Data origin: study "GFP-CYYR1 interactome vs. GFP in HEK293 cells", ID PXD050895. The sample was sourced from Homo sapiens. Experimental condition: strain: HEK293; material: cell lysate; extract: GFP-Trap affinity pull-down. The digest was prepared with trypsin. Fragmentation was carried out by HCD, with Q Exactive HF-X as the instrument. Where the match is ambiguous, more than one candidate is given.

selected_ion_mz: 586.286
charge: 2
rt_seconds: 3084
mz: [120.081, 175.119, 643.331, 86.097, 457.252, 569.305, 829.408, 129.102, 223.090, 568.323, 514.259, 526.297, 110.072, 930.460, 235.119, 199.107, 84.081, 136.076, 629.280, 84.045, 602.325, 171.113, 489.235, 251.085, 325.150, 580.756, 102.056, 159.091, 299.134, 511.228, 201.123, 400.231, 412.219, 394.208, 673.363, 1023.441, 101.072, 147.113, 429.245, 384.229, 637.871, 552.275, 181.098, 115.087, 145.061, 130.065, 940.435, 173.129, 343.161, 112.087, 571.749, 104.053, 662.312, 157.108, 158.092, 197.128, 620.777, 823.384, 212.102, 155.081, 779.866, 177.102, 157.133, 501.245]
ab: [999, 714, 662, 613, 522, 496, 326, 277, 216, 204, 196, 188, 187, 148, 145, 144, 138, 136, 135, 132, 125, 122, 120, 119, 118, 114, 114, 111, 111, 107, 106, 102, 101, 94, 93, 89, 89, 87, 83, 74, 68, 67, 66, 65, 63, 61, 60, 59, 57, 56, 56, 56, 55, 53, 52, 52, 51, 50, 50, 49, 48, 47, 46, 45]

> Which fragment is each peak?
[(175.12, "y1 +R"), (400.23, "y3 +PQ"), (457.25, "y4 +G"), (643.33, "y5 +W"), (829.41, "y6 +W"), (930.46, "y7 +T"), (514.26, "y8++ +P"), (145.06, "b2 +SG"), (343.16, "b4 +PT"), (157.11, "y1-H2O"), (158.09, "y1-NH3"), (325.15, "b4-H2O"), (511.23, "b5-H2O"), (84.05, "imm(Q-NH3)"), (101.07, "imm(Q)"), (112.09, "imm(R-NH3)"), (159.09, "imm(W)")]

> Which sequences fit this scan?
{"SGPTWWGPQR": "99%"}

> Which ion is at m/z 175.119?
m/z: 175.119 | Ion: y1 | Description: the last residue (R), charge 1+